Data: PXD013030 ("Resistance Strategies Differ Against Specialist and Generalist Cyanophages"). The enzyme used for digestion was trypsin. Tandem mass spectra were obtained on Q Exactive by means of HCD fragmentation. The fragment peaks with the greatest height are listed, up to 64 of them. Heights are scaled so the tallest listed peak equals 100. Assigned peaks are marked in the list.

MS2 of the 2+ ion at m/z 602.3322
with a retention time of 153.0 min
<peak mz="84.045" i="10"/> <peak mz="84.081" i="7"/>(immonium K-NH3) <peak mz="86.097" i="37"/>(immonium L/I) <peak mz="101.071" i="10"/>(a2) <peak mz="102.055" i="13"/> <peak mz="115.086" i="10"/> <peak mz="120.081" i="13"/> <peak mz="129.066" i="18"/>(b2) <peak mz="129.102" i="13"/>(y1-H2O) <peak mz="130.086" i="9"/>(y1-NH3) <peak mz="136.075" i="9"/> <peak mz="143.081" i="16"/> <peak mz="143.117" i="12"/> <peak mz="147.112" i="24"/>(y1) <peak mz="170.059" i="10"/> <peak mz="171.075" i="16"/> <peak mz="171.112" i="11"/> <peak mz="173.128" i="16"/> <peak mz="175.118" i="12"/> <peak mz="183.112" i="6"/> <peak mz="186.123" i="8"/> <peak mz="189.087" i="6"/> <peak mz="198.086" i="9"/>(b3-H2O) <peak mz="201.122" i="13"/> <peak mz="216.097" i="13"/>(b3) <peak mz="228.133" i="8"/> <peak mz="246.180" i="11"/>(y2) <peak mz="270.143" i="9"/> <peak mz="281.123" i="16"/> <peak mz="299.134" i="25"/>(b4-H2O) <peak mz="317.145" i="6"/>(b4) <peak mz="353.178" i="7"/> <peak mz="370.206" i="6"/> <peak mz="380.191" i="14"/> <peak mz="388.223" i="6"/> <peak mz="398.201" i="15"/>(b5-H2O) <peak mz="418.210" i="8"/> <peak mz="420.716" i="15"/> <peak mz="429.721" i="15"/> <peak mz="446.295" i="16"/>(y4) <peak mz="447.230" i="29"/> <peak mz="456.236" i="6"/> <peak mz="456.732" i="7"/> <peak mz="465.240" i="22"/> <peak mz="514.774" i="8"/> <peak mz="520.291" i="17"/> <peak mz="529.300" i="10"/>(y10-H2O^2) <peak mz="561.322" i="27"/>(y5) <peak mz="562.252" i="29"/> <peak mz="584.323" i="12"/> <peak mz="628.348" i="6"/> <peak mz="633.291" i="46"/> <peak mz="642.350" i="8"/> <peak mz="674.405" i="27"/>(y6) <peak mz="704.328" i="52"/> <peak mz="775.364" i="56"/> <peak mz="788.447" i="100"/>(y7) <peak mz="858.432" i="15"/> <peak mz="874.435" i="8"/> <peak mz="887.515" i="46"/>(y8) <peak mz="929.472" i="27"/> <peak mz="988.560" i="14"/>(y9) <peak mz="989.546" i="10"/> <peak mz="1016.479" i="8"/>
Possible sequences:
- AGSTVNLDSLVK, very strong
Modifications: none
Chemical formula: C51H90N14O19
Precursor mass error: -0.7 ppm
Share of listed intensity explained: 40%
Bond coverage: 9 of 11
Measured neutral mass: 1202.650 Da
Residues whose order the peaks leave open: A1-G2, S9-L10